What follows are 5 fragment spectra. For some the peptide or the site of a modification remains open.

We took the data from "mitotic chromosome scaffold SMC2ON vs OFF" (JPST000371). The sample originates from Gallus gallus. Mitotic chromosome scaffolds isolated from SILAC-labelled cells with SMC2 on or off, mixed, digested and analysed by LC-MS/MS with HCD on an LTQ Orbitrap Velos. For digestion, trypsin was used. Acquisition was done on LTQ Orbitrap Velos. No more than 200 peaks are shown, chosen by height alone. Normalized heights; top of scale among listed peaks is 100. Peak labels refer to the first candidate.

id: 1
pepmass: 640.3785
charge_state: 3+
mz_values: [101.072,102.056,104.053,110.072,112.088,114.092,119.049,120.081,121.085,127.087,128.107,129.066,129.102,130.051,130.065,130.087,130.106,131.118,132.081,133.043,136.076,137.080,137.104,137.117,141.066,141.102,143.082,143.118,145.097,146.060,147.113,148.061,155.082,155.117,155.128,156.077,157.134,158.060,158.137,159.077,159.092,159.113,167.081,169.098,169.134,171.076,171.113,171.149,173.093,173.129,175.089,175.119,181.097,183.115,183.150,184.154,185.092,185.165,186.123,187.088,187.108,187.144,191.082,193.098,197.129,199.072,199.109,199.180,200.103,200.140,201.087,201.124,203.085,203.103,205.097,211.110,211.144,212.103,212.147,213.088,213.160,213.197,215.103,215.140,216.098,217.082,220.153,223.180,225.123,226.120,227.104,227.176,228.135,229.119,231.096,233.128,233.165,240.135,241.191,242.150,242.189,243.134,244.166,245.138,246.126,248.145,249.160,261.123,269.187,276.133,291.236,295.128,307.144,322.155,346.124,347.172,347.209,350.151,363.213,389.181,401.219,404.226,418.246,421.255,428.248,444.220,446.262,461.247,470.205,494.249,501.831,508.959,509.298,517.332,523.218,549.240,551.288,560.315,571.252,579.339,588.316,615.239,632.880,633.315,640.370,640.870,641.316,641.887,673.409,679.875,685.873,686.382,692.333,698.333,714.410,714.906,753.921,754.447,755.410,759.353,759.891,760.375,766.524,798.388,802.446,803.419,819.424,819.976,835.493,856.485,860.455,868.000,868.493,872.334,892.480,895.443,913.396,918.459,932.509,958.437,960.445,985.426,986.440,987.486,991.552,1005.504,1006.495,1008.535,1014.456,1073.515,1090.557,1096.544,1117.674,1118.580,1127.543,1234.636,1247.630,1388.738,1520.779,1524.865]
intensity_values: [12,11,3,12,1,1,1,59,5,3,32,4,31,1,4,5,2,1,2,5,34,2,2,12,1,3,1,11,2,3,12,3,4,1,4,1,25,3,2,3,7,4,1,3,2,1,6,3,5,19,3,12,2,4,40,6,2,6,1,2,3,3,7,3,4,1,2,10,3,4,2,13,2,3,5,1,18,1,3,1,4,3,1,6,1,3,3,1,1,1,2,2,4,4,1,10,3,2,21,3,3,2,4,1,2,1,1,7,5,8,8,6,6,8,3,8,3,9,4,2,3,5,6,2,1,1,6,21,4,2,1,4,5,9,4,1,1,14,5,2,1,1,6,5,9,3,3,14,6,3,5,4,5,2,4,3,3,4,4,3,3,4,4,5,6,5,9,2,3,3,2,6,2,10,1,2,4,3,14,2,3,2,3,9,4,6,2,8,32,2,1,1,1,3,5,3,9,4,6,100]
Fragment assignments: y12+ 1524.865, F immonium 120.081, Y immonium 136.076, a2+ 157.134, y1-H2O+ 137.117, H immonium 110.072, E immonium 102.056, y4+ 517.332, y2+ 291.236, y10++ 632.880, b7+ 802.446, y14++ 868.000, F immonium isotope 121.085, PYFD internal 523.218, y1+ 155.128, y11++ 714.410, y6+ 766.524, PEK(+8) internal 363.213, y11++ isotope 714.906, y12-H2O++ 753.921, a2+ isotope 158.137, Y immonium isotope 137.080, y9+ 1117.674, y8++ 501.831
Best candidate: ALPLPYFDHVK(+8)LPEK(+8)K(+8) [99%]
PTMs: a heavy SILAC label on K11, a heavy SILAC label on K15 and a heavy SILAC label on K16; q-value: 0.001

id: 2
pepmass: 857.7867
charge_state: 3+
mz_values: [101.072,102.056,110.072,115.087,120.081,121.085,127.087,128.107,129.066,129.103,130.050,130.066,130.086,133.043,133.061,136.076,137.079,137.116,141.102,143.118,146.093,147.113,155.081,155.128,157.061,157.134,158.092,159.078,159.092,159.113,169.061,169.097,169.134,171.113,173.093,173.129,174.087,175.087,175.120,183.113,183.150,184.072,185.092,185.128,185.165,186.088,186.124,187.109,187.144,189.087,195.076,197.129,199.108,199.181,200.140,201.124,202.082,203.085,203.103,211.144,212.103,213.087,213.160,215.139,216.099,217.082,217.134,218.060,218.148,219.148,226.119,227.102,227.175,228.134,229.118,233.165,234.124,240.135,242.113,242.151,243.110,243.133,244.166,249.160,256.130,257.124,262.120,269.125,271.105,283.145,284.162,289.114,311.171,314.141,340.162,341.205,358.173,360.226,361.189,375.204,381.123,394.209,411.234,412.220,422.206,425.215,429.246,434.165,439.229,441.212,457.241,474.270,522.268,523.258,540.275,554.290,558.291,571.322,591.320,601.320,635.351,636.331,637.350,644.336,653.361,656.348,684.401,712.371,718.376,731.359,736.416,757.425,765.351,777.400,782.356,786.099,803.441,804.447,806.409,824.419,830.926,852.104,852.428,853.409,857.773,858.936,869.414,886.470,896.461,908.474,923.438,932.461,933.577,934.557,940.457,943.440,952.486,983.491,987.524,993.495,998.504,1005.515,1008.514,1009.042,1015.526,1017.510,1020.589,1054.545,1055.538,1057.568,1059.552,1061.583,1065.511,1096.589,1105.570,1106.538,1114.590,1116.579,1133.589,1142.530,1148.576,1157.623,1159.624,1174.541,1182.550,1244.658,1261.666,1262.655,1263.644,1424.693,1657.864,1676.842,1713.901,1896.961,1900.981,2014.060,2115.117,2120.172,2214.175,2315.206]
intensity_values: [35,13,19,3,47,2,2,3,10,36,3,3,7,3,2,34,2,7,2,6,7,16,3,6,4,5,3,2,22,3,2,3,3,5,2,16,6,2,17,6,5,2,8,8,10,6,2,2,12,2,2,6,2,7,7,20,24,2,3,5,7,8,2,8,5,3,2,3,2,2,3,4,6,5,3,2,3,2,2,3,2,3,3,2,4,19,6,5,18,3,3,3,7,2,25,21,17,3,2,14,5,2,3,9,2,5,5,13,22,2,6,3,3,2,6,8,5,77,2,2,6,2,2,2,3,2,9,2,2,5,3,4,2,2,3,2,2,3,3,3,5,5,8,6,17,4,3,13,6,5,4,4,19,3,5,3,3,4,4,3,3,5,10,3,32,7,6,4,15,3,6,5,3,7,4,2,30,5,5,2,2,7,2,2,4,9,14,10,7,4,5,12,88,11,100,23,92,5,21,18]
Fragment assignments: y18+ 1900.981, y20+ 2115.117, a2+ 101.072, b4-H2O+ 340.162, y19+ 2014.060, b5-H2O+ 439.229, W immonium 159.092, y21+ 2214.175, y2+ 341.205, b3+ 257.124, H immonium 110.072, y8+ 933.577, y22+ 2315.206, b4+ 358.173, b2+ 129.066, y1-H2O+ 137.116, y9+ 1020.589, y1+ 155.128, b6-H2O+ 540.275, b5+ 457.241, b9-H2O+ 896.461, p-NH3+++ 852.104, AGV internal 228.134, a5+ 429.246, y16+ 1657.864, b6+ 558.291, PSV internal 284.162, b7-H2O+ 653.361, y14++ 736.416
Best candidate: AGQTVTIWGADAGVSHSPPSVLVWK(+8) [90%]
PTMs: a heavy SILAC label on K25; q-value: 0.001; Protein: Lamin-B2 (LMNB2, P14732); Location: 508-532

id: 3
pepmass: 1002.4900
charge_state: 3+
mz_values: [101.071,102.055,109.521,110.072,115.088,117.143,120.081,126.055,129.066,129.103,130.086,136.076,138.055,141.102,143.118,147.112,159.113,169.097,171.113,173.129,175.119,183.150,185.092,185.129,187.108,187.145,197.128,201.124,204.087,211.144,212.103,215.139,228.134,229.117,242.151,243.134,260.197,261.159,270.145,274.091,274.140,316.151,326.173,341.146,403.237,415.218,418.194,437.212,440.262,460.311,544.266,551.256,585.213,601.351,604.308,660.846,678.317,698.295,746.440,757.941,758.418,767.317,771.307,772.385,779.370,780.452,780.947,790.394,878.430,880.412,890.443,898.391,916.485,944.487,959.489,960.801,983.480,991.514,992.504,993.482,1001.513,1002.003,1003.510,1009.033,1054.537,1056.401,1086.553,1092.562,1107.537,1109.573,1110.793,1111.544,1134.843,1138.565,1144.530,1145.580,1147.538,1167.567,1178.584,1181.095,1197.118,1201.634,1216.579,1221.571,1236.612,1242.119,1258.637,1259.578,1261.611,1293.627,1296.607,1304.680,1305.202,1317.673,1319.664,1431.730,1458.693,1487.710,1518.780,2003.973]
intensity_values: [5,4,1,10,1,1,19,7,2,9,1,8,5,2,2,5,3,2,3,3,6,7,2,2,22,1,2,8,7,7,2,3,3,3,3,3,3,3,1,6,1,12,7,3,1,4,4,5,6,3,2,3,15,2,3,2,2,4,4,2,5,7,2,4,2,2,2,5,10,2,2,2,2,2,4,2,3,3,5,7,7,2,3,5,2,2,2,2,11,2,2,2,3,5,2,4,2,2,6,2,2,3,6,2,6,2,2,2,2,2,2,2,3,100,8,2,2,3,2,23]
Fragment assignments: y12+ 1317.673, b2+ 187.108, F immonium 120.081, PENED internal 585.213, b3+ 316.151, y10+ 1107.537, y1-H2O+ 129.103, DLP internal 326.173, y9+ 992.504, y1+ 147.112, b7+ 790.394, Q immonium 101.071, PENEDI internal 698.295, E immonium 102.055, b4+ 415.218, y7+ 746.440, b7-H2O+ 772.385, y4+ 460.311, b13+ 1487.710, y2+ 260.197, a2+ 159.113, PEN internal 341.146, b11+ 1259.578, b2-H2O+ 169.097, y3++ 187.145, y1-NH3+ 130.086
Best candidate: SVEVFDLPENEDISLPLDMDSAQSLLK at M+1 [70%] or SVEVFDLPEN(deam)EDISLPLDMDSAQSLLK [20%]
The extra dalton could be deamidation or an isotope peak.

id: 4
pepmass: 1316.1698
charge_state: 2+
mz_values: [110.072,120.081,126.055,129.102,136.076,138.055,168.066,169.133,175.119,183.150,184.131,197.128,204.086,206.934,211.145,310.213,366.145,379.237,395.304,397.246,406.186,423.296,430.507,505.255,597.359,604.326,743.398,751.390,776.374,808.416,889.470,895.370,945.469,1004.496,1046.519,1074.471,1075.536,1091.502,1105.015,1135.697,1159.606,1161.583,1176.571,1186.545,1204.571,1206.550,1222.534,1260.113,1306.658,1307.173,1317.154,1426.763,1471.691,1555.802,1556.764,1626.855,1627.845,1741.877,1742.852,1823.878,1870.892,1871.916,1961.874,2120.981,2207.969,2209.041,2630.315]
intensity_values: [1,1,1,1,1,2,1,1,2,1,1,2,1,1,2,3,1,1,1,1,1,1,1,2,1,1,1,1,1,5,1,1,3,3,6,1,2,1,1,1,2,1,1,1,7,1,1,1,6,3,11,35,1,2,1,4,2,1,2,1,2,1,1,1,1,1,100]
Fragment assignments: p+ 2630.315, y13+ 1426.763, b11+ 1204.571, p-H2O++ 1306.658, y9+ 1046.519, y7+ 808.416, y15+ 1626.855, b3+ 310.213, y8+ 945.469, b9+ 1004.496, y15+ isotope 1627.845, y1+ 175.119, y4+ 505.255, y17+ 1870.892, y10+ 1159.606, b2+ 211.145, b10+ 1075.536, y14+ 1555.802, PV internal 197.128, y3+ 406.186, a2+ 183.150, a4+ 395.304, b4+ 423.296, PVLS internal 397.246, y16+ 1741.877, F immonium 120.081, a11+ 1176.571, PV-CO internal 169.133, b8+ 889.470, y19+ 2120.981, b6+ 597.359, y6+ 751.390, Y immonium 136.076, y5+ 604.326, H immonium 110.072
Best candidate: LPVLSSYEDAEPGLITHGFVVC(cam)AR at M+1 [99%]
PTMs: carbamidomethylation on C22; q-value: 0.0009; Protein: Protein RRP5 homolog (PDCD11, A0A8V0ZNQ3); Location: 563-586

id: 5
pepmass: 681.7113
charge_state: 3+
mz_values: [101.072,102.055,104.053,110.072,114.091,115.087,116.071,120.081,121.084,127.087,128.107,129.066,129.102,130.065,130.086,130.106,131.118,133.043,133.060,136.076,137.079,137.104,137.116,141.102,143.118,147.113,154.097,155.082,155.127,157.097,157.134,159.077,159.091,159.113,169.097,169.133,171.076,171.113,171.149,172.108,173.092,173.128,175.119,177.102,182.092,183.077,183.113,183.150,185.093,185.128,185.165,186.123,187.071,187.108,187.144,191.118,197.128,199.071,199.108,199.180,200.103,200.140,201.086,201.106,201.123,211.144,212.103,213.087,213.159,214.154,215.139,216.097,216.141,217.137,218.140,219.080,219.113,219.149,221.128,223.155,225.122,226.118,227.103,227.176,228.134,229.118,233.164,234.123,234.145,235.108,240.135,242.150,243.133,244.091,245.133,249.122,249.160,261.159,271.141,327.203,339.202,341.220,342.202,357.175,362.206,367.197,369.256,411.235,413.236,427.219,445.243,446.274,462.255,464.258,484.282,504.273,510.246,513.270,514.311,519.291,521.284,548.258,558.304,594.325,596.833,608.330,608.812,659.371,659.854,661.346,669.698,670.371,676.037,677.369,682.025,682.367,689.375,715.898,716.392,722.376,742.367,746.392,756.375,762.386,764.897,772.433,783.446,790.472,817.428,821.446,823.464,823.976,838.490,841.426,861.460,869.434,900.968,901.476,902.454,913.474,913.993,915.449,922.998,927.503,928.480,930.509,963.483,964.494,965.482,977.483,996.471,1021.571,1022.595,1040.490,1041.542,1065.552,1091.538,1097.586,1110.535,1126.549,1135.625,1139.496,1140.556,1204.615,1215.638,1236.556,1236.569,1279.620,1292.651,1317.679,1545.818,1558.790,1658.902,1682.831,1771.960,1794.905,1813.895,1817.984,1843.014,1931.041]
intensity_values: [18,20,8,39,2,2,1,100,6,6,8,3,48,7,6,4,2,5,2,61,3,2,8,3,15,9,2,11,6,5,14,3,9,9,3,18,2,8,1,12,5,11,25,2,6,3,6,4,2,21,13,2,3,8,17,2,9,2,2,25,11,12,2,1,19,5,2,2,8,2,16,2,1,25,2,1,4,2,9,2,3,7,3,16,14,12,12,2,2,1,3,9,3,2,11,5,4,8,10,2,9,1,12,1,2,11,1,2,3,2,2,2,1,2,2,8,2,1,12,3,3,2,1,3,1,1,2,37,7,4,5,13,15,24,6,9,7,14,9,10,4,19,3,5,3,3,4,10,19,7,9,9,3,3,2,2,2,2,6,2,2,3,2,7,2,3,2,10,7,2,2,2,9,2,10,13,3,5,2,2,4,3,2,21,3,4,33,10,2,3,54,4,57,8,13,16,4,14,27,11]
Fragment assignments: Y immonium 136.076, y13+ 1658.902, y12+ 1545.818, H immonium 110.072, y15+ 1843.014, y1+ 175.119, y5+ 677.369, y9+ 1204.615, a1+ 101.072, y11++ 715.898, y14+ 1771.960, y4+ 514.311, LLD internal 342.202, a2+ 172.108, b2+ 200.103, b4-NH3+ 367.197, b3+ 271.141, y8+ 1041.542, y6+ 790.472, y13-NH3++ 821.446, y7+ 927.503, b2-H2O+ 182.092, b10-H2O+ 1097.586, y8++ 521.284, b13++ 764.897, b2-NH3+ 183.077, Y immonium isotope 137.079, ALLD internal 413.236, b8+ 838.490, b6-H2O+ 594.325, b15-H2O++ 861.460, y7++ 464.258, b2+ isotope 201.106
Best candidate: QAALLDIIYNHIYPNKR at M+1 [99%]
PTMs: none; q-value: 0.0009; Protein: Centromere protein N (CENPN, Q1T765); Location: 65-81